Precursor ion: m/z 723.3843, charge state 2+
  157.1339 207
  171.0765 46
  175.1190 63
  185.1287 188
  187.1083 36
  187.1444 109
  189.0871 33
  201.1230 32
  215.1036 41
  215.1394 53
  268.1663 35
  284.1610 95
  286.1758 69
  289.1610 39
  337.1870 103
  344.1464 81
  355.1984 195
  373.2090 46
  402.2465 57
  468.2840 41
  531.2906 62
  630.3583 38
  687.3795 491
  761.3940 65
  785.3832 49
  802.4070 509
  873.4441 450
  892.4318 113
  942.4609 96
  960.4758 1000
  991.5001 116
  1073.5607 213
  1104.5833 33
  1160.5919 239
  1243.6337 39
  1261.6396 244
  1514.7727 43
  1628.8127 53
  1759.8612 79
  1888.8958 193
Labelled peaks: {"175.12": "y1", "289.16": "y2", "402.25": "y3", "531.29": "y4", "630.36": "y5", "687.38": "y6", "802.41": "y7", "873.44": "y8", "960.48": "y9", "1073.56": "y10", "1160.59": "y11", "1261.64": "y12", "185.13": "b2", "286.18": "b3", "373.21": "b4", "785.38": "y7-NH3", "942.46": "y9-H2O", "1243.63": "y12-H2O", "268.17": "b3-H2O", "355.20": "b4-H2O", "468.28": "b5-H2O", "157.13": "a2", "171.08": "int TS-H2O", "187.14": "int IT-CO", "189.09": "int TS", "201.12": "int SL", "215.14": "int IT"}
Top hit: AITSLSAN(+0.98)GVEINR
ID confidence: 99%
Alternative assignments: none in contention
Modified residues: deamidation on N8
Calculated mass: 1444.7522 Da
Precursor mass error: +1.3 ppm
Intensity explained: 82%
Bonds covered: 12 of 13

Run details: Species in the dataset: Spodoptera frugiperda and Trichoplusia ni. The digesting enzyme was trypsin. Processing: isotope clusters collapsed and converted to charge 1; other peaks left as measured.